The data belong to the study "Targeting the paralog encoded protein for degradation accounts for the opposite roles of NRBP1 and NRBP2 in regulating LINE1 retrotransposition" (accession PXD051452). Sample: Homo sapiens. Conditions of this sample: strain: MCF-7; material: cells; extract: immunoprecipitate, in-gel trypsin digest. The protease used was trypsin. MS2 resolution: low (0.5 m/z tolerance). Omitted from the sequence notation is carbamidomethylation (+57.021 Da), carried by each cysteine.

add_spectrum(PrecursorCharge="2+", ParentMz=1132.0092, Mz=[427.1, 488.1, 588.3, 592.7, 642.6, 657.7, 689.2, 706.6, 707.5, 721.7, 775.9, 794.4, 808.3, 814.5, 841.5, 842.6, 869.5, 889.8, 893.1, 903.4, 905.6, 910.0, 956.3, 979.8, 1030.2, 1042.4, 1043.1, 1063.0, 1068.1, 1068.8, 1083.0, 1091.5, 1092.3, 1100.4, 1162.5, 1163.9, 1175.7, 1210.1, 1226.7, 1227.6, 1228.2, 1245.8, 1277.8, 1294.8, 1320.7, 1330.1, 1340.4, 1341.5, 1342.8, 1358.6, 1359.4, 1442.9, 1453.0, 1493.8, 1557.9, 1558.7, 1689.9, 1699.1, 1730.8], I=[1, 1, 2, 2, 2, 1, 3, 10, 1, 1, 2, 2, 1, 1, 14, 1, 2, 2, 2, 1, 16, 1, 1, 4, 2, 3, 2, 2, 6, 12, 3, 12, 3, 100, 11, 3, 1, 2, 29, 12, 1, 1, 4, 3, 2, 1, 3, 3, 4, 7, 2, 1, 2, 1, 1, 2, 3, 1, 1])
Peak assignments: none
Proposed peptides: unidentified
Neutral mass: 2262.004 Da